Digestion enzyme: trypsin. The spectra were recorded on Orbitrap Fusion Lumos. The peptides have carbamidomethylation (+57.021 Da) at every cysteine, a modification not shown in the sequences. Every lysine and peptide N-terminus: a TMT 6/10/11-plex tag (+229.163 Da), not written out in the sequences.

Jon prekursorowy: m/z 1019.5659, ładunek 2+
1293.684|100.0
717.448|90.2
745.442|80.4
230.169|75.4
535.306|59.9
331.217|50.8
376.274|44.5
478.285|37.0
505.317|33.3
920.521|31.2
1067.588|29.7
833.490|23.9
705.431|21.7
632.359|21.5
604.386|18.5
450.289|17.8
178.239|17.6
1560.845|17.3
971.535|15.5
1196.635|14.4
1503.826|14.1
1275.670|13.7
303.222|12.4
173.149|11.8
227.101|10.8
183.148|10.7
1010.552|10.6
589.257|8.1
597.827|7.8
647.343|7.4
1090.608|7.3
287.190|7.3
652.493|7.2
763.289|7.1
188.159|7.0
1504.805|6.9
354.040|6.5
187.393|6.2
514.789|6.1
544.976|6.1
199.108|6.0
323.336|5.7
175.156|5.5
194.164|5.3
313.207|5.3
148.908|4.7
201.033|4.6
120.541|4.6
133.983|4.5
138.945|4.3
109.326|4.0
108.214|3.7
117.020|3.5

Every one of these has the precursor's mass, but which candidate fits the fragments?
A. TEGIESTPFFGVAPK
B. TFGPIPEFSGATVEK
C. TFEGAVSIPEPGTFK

B - TFGPIPEFSGATVEK.

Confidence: confident
Explained peaks: [(1293.684, "y10+"), (717.448, "a5+"), (745.442, "b5+"), (230.169, "intact tag"), (535.306, "b3+"), (331.217, "b1+"), (376.274, "y1+"), (478.285, "b2+"), (505.317, "y2+"), (920.521, "y7+"), (1067.588, "y8+"), (833.490, "y6+"), (705.431, "y4+"), (632.359, "b4+"), (604.386, "y3+"), (450.289, "a2+"), (1560.845, "y13+"), (971.535, "b7+"), (1196.635, "y9+"), (1503.826, "y12+"), (1275.670, "y10-H2O+"), (303.222, "a1+"), (227.101, "internal PE"), (1010.552, "p-H2O++"), (589.257, "internal PEFSGA"), (647.343, "y10++"), (199.108, "internal PE-CO")]